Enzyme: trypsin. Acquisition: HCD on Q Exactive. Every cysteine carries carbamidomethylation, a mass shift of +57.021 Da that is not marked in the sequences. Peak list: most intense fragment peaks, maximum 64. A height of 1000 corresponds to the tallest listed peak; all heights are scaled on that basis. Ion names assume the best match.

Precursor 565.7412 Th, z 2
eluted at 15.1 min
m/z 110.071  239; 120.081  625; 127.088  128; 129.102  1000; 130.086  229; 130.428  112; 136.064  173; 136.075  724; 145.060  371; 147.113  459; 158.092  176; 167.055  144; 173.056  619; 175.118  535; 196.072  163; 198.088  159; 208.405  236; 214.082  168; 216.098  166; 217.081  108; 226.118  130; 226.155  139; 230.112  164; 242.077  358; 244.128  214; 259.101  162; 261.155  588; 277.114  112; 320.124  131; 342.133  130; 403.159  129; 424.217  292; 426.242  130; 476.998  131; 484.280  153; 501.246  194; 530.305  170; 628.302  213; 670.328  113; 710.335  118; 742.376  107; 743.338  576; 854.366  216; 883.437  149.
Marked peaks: 147.113 y1; 261.155 y2; 424.217 y3; 628.302 y5; 743.338 y6; 173.056 b2; 129.102 y1-H2O; 130.086 y1-NH3; 244.128 y2-NH3; 854.366 y7-NH3; 242.077 b3-H2O; 145.060 a2; 198.088 int. SQ-H2O; 216.098 int. SQ; 320.124 int. DGF; 120.081 imm. F; 136.075 imm. Y
Peptide matches:
1. DGSQDGFYNK, almost certain
Mods: none | Monoisotopic mass: 1129.4676 Da | Intensity explained: 61% | Bonds covered: 6 of 9 | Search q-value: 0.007 | Measured neutral mass: 1129.468 Da | Residues the ladder does not order: D1-G2, S3-Q4, G6-F7